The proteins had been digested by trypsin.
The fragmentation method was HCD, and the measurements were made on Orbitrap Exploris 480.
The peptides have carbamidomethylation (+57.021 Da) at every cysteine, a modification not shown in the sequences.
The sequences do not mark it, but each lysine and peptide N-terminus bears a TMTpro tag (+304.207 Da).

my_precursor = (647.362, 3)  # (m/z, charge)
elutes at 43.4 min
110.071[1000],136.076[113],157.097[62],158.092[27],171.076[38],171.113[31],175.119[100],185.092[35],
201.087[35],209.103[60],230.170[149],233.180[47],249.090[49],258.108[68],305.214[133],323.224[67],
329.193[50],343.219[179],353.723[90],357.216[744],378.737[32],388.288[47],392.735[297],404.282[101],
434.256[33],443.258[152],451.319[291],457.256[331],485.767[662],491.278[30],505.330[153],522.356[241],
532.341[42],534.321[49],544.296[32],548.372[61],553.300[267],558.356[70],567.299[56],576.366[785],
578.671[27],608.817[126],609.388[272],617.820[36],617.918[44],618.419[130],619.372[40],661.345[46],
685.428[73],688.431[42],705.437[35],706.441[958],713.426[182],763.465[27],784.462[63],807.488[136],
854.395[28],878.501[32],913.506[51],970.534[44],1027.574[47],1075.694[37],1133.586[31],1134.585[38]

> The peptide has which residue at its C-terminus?
K (lysine).

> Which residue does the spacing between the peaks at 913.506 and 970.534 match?
The match is glycine (G): gap 57.028, residue mass 57.021.

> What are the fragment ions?
110.071: H immonium, 136.076: Y immonium, 157.097: internal-PS-CO, 185.092: internal-PS, 201.087: internal-AE, 209.103: internal-AH, 258.108: internal-AEG, 305.214: tag ion, 353.723: y4++, 357.216: b4++, 392.735: b5++, 404.282: b1+, 451.319: y1+, 457.256: b6++, 485.767: b7++, 505.330: b2+, 522.356: y2+, 548.372: a3+, 558.356: b3-H2O+, 567.299: b8++, 576.366: b3+, 608.817: b9-H2O++, 609.388: y3+, 617.820: b9++, 685.428: a4+, 688.431: y4-H2O+, 706.441: y4+, 713.426: b4+, 784.462: b5+, 807.488: y5+, 913.506: b6+, 970.534: b7+, 1027.574: y7+, 1133.586: b8+, 1134.585: b8+ isotope

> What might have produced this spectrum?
{"VTAHAEGYTPSAK": "99%"}

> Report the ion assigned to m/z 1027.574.
m/z 1027.574 represents y7+, namely the last 7 residues (GYTPSAK), charge 1+.

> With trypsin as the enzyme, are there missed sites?
Zero missed sites.

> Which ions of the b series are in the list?
b1, b2, b3, b4, b5, b6, b7, b8 and b9.